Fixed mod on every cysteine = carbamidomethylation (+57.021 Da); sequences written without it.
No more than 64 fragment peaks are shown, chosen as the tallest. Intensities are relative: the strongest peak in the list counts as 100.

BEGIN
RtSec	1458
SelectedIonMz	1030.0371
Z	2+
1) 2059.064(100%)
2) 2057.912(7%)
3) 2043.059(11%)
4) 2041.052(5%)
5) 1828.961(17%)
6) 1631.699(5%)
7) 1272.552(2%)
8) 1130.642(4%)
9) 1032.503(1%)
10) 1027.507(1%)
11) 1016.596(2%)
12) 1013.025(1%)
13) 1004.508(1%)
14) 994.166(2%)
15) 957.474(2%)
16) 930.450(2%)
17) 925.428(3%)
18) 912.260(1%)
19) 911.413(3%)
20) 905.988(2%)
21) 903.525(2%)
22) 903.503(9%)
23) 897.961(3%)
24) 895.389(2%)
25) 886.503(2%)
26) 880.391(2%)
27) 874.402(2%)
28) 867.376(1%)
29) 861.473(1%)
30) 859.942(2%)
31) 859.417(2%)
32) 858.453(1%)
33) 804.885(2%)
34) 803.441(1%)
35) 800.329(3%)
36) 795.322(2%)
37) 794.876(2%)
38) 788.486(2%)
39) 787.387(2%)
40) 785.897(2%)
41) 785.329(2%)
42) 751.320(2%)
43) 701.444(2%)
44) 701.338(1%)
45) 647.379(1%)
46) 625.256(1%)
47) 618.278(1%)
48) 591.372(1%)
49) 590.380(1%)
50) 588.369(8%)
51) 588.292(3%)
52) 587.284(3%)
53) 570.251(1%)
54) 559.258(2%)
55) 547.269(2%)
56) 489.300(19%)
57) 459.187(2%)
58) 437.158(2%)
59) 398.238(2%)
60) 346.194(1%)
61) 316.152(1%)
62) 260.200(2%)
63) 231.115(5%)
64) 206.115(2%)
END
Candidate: MVLNENDLNLDSIVTQLK
Est. probability: 0.99
Monoisotopic mass: 2058.0667 Da | Error: -3.4 ppm | Explained intensity: 61% | Protein match: Peroxisomal biogenesis factor 3 (PEX3, P28795) | Species: Saccharomyces cerevisiae | Measured neutral mass: 2058.060 Da | Order taken from the database: M1-V2, N4-E5, D7-L8, T15-Q16, L17-K18
Fragment matches: 231.115 (b2) | 260.200 (y2) | 316.152 (internal LDS) | 489.300 (y4) | 570.251 (b5-NH3) | 587.284 (b5) | 588.369 (y5) | 701.338 (b6) | 701.444 (y6) | 788.486 (y7) | 858.453 (y15 2+) | 903.525 (y8) | 905.988 (y16-H2O 2+) | 911.413 (b8-H2O) | 1016.596 (y9) | 1130.642 (y10) | 1828.961 (y16) | 2059.064 (p)

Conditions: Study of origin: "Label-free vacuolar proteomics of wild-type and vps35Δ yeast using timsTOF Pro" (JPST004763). The specimen is from Saccharomyces cerevisiae. Sample details: strain: BY4741; material: isolated vacuoles; genotype: vps35 deletion; time: stationary phase. Protease: trypsin. Spectrometer: timsTOF Pro.